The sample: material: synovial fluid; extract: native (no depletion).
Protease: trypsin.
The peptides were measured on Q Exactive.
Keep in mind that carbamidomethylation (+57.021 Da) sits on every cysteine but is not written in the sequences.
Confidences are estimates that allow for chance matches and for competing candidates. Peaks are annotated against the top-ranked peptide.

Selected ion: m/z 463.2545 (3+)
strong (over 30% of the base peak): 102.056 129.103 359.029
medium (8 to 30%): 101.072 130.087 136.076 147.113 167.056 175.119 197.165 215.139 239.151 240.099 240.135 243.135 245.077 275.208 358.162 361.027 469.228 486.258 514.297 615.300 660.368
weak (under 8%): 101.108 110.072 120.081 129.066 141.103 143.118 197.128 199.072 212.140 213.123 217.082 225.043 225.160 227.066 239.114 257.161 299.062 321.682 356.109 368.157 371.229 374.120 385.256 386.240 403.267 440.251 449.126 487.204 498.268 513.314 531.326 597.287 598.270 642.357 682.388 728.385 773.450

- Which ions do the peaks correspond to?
  147.113  y1 +K
275.208  y2 +K
403.267  y3 +Q
531.326  y4 +Q
660.368  y5 +E
773.450  y6 +L
371.229  b3 +KLE
486.258  b4 +D
615.300  b5 +E
728.385  b6 +L
129.103  y1-H2O
130.087  y1-NH3
385.256  y3-H2O
386.240  y3-NH3
513.314  y4-H2O
514.297  y4-NH3
642.357  y5-H2O
321.682  y5-H2O++
225.160  b2-NH3
469.228  b4-NH3
597.287  b5-H2O
598.270  b5-NH3
101.108  a1
356.109  internal EDE-H2O
358.162  internal LED
374.120  internal EDE
487.204  internal LEDE
101.072  imm(Q)
102.056  imm(E)

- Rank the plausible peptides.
  KLEDELEQQKK (secure)

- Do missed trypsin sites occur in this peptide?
  2 skipped, after K1 and K10.

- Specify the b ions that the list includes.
  b3, b4, b5 and b6.

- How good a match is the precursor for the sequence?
  From the calculated m/z, 463.2524, an error of +4.5 ppm follows.

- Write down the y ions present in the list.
  y1, y2, y3, y4, y5 and y6.